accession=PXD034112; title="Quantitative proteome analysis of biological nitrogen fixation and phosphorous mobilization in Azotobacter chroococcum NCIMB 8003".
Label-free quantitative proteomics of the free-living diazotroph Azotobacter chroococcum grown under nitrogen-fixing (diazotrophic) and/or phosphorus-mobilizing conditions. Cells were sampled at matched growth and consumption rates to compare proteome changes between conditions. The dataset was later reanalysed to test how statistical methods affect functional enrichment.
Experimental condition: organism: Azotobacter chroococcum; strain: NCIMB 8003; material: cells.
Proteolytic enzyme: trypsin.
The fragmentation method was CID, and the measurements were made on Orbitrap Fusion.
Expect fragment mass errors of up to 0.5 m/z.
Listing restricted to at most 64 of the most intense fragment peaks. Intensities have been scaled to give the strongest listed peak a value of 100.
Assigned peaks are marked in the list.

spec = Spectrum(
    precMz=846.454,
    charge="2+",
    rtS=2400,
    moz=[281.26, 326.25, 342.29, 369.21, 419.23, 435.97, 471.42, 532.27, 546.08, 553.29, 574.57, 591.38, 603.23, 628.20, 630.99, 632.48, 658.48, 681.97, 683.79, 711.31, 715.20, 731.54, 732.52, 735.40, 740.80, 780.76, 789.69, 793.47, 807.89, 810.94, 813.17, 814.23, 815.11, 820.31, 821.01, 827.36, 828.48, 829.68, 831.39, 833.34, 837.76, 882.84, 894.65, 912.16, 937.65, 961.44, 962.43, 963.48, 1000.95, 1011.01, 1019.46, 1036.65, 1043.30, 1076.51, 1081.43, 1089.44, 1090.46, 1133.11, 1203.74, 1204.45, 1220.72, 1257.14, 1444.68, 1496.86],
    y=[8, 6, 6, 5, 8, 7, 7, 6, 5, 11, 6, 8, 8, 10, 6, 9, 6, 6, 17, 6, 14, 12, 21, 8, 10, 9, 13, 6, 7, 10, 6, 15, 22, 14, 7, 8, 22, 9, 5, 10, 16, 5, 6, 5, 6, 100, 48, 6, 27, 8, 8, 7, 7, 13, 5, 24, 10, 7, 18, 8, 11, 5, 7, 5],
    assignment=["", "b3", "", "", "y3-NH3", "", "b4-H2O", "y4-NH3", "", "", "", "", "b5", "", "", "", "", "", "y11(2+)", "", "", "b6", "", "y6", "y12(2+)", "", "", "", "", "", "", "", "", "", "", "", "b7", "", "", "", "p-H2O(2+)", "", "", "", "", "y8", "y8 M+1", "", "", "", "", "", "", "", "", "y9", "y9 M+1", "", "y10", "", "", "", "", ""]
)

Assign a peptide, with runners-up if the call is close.
VLIYNKPEGEIC[+57.0215]TR
Estimated probability: 0.98

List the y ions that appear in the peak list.
y6, y8, y9, y10, y11 and y12.

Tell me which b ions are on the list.
b3, b5, b6 and b7.